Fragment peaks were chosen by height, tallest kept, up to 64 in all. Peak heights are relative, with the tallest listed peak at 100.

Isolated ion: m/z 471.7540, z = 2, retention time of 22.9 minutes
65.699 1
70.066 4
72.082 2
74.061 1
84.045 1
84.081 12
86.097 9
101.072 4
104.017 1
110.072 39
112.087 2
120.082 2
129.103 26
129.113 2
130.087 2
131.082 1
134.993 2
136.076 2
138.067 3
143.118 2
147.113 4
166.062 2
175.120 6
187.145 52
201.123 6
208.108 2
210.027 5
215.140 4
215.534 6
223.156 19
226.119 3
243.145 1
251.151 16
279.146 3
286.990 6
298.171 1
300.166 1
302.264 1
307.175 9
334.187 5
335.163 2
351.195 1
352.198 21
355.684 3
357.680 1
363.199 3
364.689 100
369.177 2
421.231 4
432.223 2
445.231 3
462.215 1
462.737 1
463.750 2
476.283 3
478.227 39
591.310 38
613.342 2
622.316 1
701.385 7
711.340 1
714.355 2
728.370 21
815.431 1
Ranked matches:
1) TIHITSRD (95%)
Modified residues: none; Elemental formula: C39H67N13O14; Monoisotopic mass: 941.4930 Da; Intensity explained: 70%; Protein's organism: Ectocarpus siliculosus; Precursor neutral mass: 941.493 Da; Termini: one end was not made by the enzyme; Order taken from the database: T5-D8
Marked peaks: 74.061 (a1), 86.097 (imm L/I), 110.072 (imm H), 112.087 (imm R-NH3), 129.113 (imm R), 187.145 (a2), 215.140 (b2), 223.156 (internal-IH-CO), 251.151 (internal-IH), 334.187 (b3-H2O), 352.198 (b3), 355.684 (y6-H2O++), 364.689 (y6++), 421.231 (y7++), 478.227 (y4), 591.310 (y5), 711.340 (y6-NH3), 728.370 (y6)

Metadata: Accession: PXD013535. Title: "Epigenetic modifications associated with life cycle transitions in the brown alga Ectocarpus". In terms of species, the sample is from Ectocarpus siliculosus. Sample details: strain: Ec32; material: histones from isolated nuclei; extract: acid-extracted histones, SDS-PAGE gel band, protease digest. The digestion used trypsin. The spectra come from Q Exactive HF-X, and fragmentation was by HCD.